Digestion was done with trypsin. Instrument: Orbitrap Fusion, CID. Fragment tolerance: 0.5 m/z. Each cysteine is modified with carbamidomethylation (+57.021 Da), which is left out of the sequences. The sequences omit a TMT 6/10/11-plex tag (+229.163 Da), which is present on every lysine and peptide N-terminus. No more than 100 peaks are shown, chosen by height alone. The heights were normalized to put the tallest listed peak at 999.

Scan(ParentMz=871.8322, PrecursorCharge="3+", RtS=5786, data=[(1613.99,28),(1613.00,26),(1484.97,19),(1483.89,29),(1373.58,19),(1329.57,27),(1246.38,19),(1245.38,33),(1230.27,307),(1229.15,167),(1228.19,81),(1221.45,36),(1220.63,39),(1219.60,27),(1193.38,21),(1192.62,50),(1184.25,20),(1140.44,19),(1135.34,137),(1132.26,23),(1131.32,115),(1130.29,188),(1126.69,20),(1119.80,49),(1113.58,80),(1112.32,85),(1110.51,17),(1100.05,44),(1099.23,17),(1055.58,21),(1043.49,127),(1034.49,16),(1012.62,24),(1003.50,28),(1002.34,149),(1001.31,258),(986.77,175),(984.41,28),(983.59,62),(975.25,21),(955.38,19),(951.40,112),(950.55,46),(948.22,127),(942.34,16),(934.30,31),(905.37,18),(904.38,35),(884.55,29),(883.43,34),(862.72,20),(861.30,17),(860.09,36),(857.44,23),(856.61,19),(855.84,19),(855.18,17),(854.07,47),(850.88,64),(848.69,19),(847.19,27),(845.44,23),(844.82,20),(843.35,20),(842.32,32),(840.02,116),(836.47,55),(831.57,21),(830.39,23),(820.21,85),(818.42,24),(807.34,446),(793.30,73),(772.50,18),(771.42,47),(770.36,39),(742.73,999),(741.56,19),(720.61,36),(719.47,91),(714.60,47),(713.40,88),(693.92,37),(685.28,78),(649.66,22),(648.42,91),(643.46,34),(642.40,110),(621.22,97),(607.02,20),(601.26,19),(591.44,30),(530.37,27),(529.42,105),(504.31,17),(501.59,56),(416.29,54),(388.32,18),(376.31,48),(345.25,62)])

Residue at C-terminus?
Lysine (K)

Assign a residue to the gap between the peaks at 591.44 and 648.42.
The spacing comes out at 56.98. That corresponds to glycine (G), residue mass 57.02.

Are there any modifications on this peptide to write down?
No, none to report.

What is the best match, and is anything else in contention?
DALLAGLKQDEPGQAGSQK
Reliability: very strong
Alternatives: n/a

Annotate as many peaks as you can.
ion	m/z
b10 2+	742.73
b11 2+	807.34
y15 2+	986.77
y18 2+	1135.34
b14 2+	948.22
y16 2+	1043.49
y14 2+	951.40
b4	642.40
b3	529.42
b8 2+	621.22
y4	648.42
y5	719.47
b5	713.40
y9-NH3	1113.58
b1	345.25
b2	416.29
b18 2+	1119.80
y1	376.31
b5 13C	714.60
b6	770.36
y5 13C	720.61
b4 13C	643.46
y3	591.44
b10	1483.89
b11 13C	1613.99
b3 13C	530.37
b11	1613.00
b17 2+	1055.58
b10 13C	1484.97
y2	504.31